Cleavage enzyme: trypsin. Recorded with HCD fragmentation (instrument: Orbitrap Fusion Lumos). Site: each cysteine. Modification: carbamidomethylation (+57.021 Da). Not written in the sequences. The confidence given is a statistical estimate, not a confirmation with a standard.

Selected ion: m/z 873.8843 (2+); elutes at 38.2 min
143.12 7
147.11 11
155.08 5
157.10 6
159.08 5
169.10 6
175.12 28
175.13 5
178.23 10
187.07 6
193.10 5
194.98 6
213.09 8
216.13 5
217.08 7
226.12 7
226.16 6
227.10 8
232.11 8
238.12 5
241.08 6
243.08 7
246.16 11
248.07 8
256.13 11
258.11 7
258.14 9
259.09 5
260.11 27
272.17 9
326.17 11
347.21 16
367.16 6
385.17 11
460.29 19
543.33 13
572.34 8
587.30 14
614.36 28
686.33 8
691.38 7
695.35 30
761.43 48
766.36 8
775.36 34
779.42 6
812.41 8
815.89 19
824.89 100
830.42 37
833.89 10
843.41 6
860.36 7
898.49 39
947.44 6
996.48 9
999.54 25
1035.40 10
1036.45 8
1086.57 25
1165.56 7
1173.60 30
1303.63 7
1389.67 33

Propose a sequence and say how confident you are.
VCSESSTHFAT(+79.97)LTAR (confidence 99%)

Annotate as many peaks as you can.
y1 at 175.12; int(SE) at 217.08; a2 at 232.11; y2 at 246.16; int(CS) at 248.07; b2 at 260.11; y3 at 347.21; y4 at 460.29; y5-H3PO4 at 543.33; y11-H3PO4^2 at 587.30; y6-H3PO4 at 614.36; y13-H3PO4^2 at 695.35; y7-H3PO4 at 761.43; y14-H3PO4^2 at 775.36; precursor-H3PO4^2 at 824.89; y8-H3PO4 at 898.49; y8 at 996.48; y9-H3PO4 at 999.54; y10-H3PO4 at 1086.57; y11-H3PO4 at 1173.60; y13-H3PO4 at 1389.67

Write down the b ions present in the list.
b2.